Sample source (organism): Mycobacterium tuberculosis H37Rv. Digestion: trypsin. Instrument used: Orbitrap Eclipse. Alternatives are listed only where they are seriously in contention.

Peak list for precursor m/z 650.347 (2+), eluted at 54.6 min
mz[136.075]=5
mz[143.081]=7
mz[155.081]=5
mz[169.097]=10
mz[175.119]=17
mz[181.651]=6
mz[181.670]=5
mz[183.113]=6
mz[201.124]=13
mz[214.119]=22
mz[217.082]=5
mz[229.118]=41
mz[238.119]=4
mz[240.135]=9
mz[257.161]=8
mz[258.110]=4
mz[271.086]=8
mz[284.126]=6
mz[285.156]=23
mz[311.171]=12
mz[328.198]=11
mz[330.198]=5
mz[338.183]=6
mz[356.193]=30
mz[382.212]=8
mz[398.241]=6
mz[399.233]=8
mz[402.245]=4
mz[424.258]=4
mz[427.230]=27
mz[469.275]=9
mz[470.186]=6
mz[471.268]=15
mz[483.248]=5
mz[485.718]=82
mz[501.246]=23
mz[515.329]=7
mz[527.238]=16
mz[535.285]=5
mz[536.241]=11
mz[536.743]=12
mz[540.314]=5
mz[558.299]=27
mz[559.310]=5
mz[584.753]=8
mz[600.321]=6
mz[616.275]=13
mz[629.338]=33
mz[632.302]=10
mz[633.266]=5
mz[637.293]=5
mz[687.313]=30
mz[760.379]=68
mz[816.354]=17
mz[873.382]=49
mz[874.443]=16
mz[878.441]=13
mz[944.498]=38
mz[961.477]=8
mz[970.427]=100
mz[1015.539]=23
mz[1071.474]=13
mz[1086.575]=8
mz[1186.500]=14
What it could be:
  AAAAAAIMASPAQR (99%)
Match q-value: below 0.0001 | Protein match: Multidrug efflux system permease protein Rv1217c (Rv1217c, O05318) | Observed mass: 1298.679 Da | Residues whose order the peaks leave open: P11-Q13
Fragment matches:
b2+	143.081
y1+	175.119
b3+	214.119
a4+	257.161
b4+	285.156
a5+	328.198
b5-H2O+	338.183
b5+	356.193
a6+	399.233
b6+	427.230
y4+	471.268
b7+	540.314
y5+	558.299
y6+	629.338
y7+	760.379
y9+	944.498
y10+	1015.539
y11+	1086.575
Looks chimeric with: IDTPGEADYYR, charge 2, m/z 650.30; its peaks: b2+ 229.118, y3+ 501.246, y4+ 616.275, y5+ 687.313, y6+ 816.354, y8+ 970.427, y9+ 1071.474, y10+ 1186.500